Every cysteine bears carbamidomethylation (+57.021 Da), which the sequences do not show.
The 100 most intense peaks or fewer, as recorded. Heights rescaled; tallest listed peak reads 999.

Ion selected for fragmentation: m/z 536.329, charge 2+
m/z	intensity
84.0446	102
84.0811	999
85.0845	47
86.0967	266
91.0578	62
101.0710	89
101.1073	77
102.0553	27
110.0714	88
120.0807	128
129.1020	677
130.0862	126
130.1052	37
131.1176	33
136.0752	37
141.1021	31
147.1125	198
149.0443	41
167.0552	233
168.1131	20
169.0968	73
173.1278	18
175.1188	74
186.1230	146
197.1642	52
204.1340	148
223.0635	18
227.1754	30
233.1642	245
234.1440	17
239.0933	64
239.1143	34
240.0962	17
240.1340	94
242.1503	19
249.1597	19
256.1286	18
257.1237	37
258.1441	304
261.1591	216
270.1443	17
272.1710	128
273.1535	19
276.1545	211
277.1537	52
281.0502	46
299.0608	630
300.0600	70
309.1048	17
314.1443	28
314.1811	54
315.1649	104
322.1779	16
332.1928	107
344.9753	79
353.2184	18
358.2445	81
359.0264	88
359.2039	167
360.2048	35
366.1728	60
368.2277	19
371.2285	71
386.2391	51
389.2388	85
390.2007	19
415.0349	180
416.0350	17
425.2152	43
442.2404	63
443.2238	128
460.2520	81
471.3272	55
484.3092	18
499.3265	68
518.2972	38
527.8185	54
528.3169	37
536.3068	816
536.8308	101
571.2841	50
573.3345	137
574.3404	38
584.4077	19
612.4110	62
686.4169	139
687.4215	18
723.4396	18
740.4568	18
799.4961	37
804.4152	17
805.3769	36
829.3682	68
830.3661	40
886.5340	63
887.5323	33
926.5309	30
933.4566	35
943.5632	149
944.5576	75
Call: KGSILIQQGK
Confidence in the match: 99%
Close rivals: none in contention
Mods: none | Theoretical neutral mass: 1070.6448 Da | Matched intensity: 52% | Bond coverage: 9 of 9 | Source protein: TOM70 (MEDL_47691, A0A8S3TN41) | Position in protein: 291-300 | Species: Mytilus edulis | Precursor neutral mass: 1070.643 Da
Fragment assignments: 84.0446 is immonium Q-NH3, 84.0811 is immonium K-NH3, 85.0845 is immonium K-NH3 13C, 86.0967 is immonium L/I, 101.0710 is immonium Q, 101.1073 is a1, 129.1020 is y1-H2O, 130.0862 is y1-NH3, 130.1052 is y1-H2O 13C, 147.1125 is y1, 168.1131 is b2-H2O, 169.0968 is b2-NH3, 186.1230 is b2, 204.1340 is y2, 240.1340 is int. GSI-H2O, 256.1286 is b3-NH3, 258.1441 is int. GSI, 273.1535 is b3, 314.1443 is int. QQG, 314.1811 is y3-H2O, 315.1649 is y3-NH3, 332.1928 is y3, 358.2445 is a4, 368.2277 is b4-H2O, 371.2285 is int. GSIL, 386.2391 is b4, 442.2404 is y4-H2O, 443.2238 is y4-NH3, 460.2520 is y4, 471.3272 is a5, 499.3265 is b5, 527.8185 is precursor-NH3^2+, 528.3169 is precursor-NH3^2+ 13C, 573.3345 is y5, 574.3404 is y5 13C, 584.4077 is a6, 612.4110 is b6, 686.4169 is y6, 687.4215 is y6 13C, 723.4396 is b7-NH3, 740.4568 is b7, 799.4961 is y7, 886.5340 is y8, 887.5323 is y8 13C, 926.5309 is y9-NH3, 943.5632 is y9

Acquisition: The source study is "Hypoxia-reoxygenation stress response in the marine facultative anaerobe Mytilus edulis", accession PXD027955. Species sampled: Mytilus edulis. Recorded for this sample: material: digestive gland mitochondria; extract: phosphoprotein enrichment; treatment: hypoxia-reoxygenation (10 min anoxia, 15 min reoxygenation). Cleaved with trypsin. Instrument | Q Exactive.